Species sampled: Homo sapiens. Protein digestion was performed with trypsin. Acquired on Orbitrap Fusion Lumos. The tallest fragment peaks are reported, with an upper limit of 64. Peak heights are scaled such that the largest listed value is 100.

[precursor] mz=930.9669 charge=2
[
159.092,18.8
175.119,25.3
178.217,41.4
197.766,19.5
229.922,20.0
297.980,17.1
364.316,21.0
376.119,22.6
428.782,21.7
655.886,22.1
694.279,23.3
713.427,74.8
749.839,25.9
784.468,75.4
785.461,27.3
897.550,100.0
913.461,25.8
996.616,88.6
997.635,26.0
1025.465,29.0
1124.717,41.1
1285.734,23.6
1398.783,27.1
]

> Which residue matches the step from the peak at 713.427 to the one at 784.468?
The separation is 71.041, consistent with alanine (A) at residue mass 71.037.

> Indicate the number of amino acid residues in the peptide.
Length: 16 residues.

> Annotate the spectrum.
175.119 -> y1; 376.119 -> b3; 713.427 -> y6; 784.468 -> y7; 897.550 -> y8; 996.616 -> y9; 1124.717 -> y10; 1398.783 -> y12

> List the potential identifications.
(+42.01)-MDSSNC(+57.02)KVIAPLLSQR, 99%

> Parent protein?
Inward rectifier potassium channel 13 (KCNJ13, O60928), residues 1 to 16.